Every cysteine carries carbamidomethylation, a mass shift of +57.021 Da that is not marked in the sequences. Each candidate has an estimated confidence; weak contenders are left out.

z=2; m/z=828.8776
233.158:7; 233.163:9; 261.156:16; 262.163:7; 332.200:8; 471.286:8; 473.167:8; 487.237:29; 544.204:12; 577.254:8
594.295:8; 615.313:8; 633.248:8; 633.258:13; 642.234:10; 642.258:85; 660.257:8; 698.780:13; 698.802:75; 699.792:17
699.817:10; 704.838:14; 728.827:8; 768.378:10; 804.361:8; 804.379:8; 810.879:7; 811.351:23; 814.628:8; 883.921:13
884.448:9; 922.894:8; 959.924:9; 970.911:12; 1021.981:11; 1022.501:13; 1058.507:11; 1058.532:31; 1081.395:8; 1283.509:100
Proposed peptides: {"IFLPEDMAYEEN[Deamidated]GK": 0.60}
Measured neutral mass: 1655.741 Da
Interpreted peaks: 233.163 [a2]; 261.156 [b2]; 473.167 [int. PEDM]; 544.204 [int. PEDMA]; 577.254 [y5]; 633.258 [y11-H2O 2+]; 642.258 [y11 2+]; 698.802 [y12 2+]; 811.351 [y7]; 1283.509 [y11]

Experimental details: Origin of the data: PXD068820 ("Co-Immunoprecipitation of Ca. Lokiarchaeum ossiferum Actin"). Derived from Candidatus Lokiarchaeum ossiferum. The sample: material: formaldehyde-crosslinked cell lysate; treatment: IgG beads (control); extract: immunoprecipitation, on-bead digest. Digestion was done with trypsin. The instrument used was timsTOF HT.